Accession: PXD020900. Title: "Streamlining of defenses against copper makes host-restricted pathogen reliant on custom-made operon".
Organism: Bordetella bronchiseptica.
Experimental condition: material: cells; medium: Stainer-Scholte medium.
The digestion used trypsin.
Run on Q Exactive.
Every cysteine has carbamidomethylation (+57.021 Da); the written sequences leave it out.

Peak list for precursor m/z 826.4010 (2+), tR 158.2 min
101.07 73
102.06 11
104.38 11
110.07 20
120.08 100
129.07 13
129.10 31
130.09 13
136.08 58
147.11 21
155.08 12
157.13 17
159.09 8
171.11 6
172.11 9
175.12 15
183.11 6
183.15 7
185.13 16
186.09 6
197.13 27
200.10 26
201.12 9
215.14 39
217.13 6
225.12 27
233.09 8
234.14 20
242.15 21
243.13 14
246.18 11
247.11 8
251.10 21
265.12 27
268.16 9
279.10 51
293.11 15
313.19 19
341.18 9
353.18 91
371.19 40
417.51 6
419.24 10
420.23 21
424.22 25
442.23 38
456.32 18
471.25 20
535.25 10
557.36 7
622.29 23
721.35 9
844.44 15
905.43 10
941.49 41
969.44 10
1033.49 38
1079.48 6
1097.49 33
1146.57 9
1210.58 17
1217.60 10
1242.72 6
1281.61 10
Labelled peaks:
101.07	immonium Q
102.06	a1
129.10	y1-H2O
130.09	y1-NH3
147.11	y1
159.09	immonium W
215.14	a2
225.12	b2-H2O
234.14	y2
242.15	internal AIG
243.13	b2
313.19	internal LQA
353.18	b3-H2O
371.19	b3
420.23	y3
424.22	b4-H2O
442.23	b4
535.25	y4
622.29	y5
721.35	y6
905.43	y8-CH4SO
969.44	y8
1033.49	y10-CH4SO
1079.48	y10-H2O
1097.49	y10
1146.57	y11-CH4SO
1210.58	y11
1281.61	y12
Candidate peptides:
- ELQAIGATM[Oxidation]VSDWSK - firm
Chemical formula: C71H114N18O25S
Explained intensity: 51%
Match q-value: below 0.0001
Protein: ABC transporter, substrate-binding protein, family 7 (L490_2798, A0ABR4RKG5)